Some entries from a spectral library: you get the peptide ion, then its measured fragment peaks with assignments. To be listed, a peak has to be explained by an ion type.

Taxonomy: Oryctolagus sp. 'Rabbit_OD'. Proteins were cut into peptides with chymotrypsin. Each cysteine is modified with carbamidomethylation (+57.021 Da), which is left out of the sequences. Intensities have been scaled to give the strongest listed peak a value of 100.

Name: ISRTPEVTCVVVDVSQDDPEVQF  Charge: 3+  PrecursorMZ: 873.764
<pre>
101.0723 : 23 = Q immonium,
102.0565 : 4 = E immonium,
120.0821 : 50 = F immonium,
133.0441 : 15 = C(cam) immonium,
166.0879 : 64 = y1,
187.1096 : 6 = internal VS,
199.1093 : 27 = internal TP,
199.1459 : 7 = internal VV,
215.1059 : 5 = internal VD,
216.1002 : 8 = internal SQ,
227.1047 : 80 = internal PE,
228.1108 : 7 = internal PE isotope,
228.1366 : 35 = internal VQ,
229.1185 : 4 = internal EV,
260.1085 : 7 = internal CV,
262.0887 : 6 = internal TC,
276.1364 : 100 = y2-H2O,
277.1181 : 65 = y2-NH3,
294.1477 : 60 = y2,
314.1737 : 18 = internal VVD,
326.1724 : 36 = internal PEV,
342.1340 : 16 = internal DPE,
357.2265 : 7 = b3,
359.1200 : 5 = internal QDD,
361.1562 : 5 = internal VTC,
376.1853 : 4 = y3-NH3,
393.2234 : 5 = y3,
427.2240 : 4 = internal TPEV,
446.1516 : 25 = internal SQDD,
454.2333 : 16 = internal PEVQ,
457.1576 : 5 = internal DDPE,
458.2771 : 8 = b4,
572.2979 : 26 = b10^2+,
619.3163 : 20 = y5,
621.8325 : 20 = b11^2+,
684.3740 : 18 = b6,
728.8825 : 7 = b13^2+,
783.4352 : 24 = b7,
866.4776 : 5 = b8-H2O,
884.4816 : 6 = b8,
992.4957 : 4 = b18-NH3^2+,
1000.9937 : 9 = b18^2+,
1044.5135 : 16 = b9,
1064.4639 : 5 = y9,
1114.0394 : 12 = b20^2+,
1143.5936 : 29 = b10,
1242.6438 : 16 = b11,
1341.7275 : 14 = b12,
1456.7523 : 8 = b13,
1555.8206 : 7 = b14
</pre>
Confidence: confident